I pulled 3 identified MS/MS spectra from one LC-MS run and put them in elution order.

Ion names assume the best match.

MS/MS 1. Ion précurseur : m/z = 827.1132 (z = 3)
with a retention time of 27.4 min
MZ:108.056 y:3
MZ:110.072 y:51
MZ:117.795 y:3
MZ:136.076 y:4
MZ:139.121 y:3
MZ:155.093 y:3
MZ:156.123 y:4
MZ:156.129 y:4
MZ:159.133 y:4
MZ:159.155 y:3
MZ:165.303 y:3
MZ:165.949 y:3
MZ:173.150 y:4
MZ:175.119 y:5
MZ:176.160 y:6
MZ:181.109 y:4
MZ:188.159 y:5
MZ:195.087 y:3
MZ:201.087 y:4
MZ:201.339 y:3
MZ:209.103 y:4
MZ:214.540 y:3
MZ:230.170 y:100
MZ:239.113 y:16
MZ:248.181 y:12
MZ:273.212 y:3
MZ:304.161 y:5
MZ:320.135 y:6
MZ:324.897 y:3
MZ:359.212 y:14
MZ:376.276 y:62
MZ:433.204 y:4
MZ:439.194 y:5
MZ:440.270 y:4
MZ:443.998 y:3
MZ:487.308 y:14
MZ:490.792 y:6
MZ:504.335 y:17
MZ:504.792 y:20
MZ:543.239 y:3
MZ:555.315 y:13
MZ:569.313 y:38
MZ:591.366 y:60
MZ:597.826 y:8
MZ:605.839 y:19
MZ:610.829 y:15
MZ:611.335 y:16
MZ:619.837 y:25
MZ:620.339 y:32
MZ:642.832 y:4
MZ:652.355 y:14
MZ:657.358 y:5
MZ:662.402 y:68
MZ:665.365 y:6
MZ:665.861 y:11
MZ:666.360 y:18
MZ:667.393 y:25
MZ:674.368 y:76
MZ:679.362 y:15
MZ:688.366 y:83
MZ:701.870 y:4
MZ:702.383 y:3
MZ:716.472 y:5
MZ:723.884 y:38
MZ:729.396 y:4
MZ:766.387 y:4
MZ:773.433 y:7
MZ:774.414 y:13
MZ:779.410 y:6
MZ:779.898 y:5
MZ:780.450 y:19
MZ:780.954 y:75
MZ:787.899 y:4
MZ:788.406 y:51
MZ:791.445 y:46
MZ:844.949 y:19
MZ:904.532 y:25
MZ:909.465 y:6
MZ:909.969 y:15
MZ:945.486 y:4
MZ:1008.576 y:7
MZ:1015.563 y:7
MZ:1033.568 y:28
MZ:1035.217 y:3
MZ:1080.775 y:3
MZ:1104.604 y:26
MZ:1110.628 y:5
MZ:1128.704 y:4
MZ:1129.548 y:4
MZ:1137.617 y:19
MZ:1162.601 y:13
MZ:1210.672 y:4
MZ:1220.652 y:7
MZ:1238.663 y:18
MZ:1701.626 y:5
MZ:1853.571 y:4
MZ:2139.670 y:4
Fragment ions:
376.276  y1 +K[TMT6plex]
504.335  y2 +Q
591.366  y3 +S
662.402  y4 +A
791.445  y5 +E
904.532  y6 +L
1033.568  y7 +E
1104.604  y8 +A
359.212  b1 +[TMT6plex]-Q[Deamidated]
716.472  b2 +K[TMT6plex]
440.270  b3^2+ +Y
1008.576  b4 +E
504.792  b4^2+
1137.617  b5 +E
569.313  b5^2+
1238.663  b6 +T
619.837  b6^2+
688.366  b7^2+ +H
723.884  b8^2+ +A
788.406  b9^2+ +E
844.949  b10^2+ +L
909.465  b11^2+ +E
487.308  y2-NH3
773.433  y5-H2O
774.414  y5-NH3
1015.563  y7-H2O
1220.652  b6-H2O
610.829  b6-H2O^2+
679.362  b7-H2O^2+
779.898  b9-NH3^2+
1210.672  a6
181.109  int(HA-CO)
201.087  int(AE)
209.103  int(HA)
239.113  int(TH)
439.194  int(ETHA)
779.410  int(K[TMT6plex]YEE)
110.072  imm(H)
136.076  imm(Y)
230.170  cleaved tag
611.335  b6-H2O^2+ 13C
620.339  b6^2+ 13C
Best hit: [TMT6plex]-Q[Deamidated]K[TMT6plex]YEETHAELEASQK[TMT6plex] - 99%
Residues the ladder does not order: none

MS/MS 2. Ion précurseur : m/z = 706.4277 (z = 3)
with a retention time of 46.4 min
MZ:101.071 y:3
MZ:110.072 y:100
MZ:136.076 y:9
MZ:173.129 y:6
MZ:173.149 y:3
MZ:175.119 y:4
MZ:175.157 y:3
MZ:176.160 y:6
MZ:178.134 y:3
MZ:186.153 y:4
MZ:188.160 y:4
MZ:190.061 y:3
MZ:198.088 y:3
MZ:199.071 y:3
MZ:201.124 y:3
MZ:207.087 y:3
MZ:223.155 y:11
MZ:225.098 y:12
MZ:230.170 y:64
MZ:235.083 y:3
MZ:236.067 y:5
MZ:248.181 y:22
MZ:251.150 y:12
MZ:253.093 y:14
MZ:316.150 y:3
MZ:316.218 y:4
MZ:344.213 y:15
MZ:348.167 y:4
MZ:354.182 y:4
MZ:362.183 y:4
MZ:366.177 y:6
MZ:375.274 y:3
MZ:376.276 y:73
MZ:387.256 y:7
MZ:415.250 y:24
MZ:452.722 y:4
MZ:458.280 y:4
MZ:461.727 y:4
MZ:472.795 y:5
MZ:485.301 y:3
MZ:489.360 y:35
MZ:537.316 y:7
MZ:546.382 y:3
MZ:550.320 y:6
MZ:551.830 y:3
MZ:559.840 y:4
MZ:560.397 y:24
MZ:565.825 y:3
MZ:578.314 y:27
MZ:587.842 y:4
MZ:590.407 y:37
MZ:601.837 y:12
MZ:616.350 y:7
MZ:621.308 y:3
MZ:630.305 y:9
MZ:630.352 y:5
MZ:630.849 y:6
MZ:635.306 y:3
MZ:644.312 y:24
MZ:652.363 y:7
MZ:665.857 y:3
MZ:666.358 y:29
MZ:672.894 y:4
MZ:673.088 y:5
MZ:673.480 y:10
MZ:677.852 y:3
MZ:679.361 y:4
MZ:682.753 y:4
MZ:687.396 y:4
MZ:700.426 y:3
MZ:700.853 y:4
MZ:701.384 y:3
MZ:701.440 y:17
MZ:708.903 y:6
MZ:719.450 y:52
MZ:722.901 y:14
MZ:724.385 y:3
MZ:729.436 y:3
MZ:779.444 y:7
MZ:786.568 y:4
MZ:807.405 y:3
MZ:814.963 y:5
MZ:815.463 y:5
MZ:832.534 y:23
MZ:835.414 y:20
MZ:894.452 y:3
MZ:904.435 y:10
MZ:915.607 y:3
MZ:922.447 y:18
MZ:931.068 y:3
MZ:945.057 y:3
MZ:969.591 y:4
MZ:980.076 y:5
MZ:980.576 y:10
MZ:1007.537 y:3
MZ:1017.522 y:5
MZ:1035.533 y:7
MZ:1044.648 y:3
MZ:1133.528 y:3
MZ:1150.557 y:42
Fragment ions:
376.276  y1 +K[TMT6plex]
489.360  y2 +L
560.397  y3 +A
673.480  y4 +I
786.568  y5 +L
915.607  y6 +E
1044.648  y7 +E
458.280  b1 +[TMT6plex]-K[Succinyl]
472.795  b3^2+ +K[TMT6plex]E
537.316  b4^2+ +E
601.837  b5^2+ +E
666.358  b6^2+ +E
722.901  b7^2+ +L
779.444  b8^2+ +I
814.963  b9^2+ +A
700.426  precursor-H2O^3+
616.350  int(K[TMT6plex]EE)
230.170  cleaved tag
815.463  b9^2+ 13C
Best hit: [TMT6plex]-K[Succinyl]K[TMT6plex]EEEELIALK[TMT6plex] - 90%
Residues the ladder does not order: K2-E3

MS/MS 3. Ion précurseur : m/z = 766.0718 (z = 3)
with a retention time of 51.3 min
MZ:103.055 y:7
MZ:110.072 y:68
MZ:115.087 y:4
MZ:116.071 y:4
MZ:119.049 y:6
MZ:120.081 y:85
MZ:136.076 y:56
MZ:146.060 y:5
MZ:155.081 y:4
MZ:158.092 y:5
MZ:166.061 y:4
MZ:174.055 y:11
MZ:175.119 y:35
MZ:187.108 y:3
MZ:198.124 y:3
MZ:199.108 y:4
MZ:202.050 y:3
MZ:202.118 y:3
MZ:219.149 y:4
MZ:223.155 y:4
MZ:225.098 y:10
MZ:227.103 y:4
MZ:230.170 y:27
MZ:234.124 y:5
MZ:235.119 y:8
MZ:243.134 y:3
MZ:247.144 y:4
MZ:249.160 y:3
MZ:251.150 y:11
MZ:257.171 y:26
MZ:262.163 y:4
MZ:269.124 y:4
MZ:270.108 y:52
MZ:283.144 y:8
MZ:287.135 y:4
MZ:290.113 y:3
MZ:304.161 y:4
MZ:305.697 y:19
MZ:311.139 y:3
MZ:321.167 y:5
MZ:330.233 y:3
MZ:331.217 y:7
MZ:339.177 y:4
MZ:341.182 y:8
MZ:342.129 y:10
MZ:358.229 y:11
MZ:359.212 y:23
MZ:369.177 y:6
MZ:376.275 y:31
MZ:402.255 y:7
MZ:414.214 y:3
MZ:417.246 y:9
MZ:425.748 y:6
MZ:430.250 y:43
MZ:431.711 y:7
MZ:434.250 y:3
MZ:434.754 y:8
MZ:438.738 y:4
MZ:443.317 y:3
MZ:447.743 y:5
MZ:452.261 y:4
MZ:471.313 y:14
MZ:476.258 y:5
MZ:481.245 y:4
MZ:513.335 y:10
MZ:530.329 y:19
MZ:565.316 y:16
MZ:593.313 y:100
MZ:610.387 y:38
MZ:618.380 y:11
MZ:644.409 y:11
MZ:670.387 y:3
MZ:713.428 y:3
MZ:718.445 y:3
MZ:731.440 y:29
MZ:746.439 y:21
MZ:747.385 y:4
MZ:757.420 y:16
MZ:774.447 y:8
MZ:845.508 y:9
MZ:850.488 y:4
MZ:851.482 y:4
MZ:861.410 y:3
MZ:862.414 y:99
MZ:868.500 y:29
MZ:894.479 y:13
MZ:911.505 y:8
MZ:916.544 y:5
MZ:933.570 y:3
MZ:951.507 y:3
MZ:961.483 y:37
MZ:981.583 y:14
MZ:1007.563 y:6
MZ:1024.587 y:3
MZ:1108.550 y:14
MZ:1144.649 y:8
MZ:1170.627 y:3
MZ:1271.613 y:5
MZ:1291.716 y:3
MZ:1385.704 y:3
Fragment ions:
175.119  y1 +R
304.161  y2 +E
417.246  y3 +L
530.329  y4 +L
359.212  b1 +[TMT6plex]-E
430.250  b2 +A
593.313  b3 +Y
747.385  b5 +PG
862.414  b6 +D
961.483  b7 +V
1108.550  b8 +F
1271.613  b9 +Y
158.092  y1-NH3
287.135  y2-NH3
331.217  a1
402.255  a2
565.316  a3
155.081  int(PG)
219.149  int(VF-CO)
223.155  int(LH-CO)
225.098  int(HS)
243.134  int(LE)
247.144  int(VF)
251.150  int(LH)
270.108  int(PGD)
283.144  int(FY-CO)
311.139  int(FY)
369.177  int(PGDV)
414.214  int(YLH)
110.072  imm(H)
120.081  imm(F)
136.076  imm(Y)
230.170  cleaved tag
Best hit: [TMT6plex]-EAYPGDVFYLHSRLLER as its M+2 isotope - 90%
Residues the ladder does not order: P4-G5, L10-R13

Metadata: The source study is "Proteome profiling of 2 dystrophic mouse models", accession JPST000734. The sample originates from Mus musculus. Conditions of this sample: strain: C57BL/6 background; material: tibialis anterior muscle; health: mixed: healthy and Duchenne muscular dystrophy models; multiplexed genotypes: wild type, mdx, mdx52 (3 mice each); fraction: IEF fraction 55. Cleaved with trypsin. Precursors were fragmented using HCD; instrument: Q Exactive.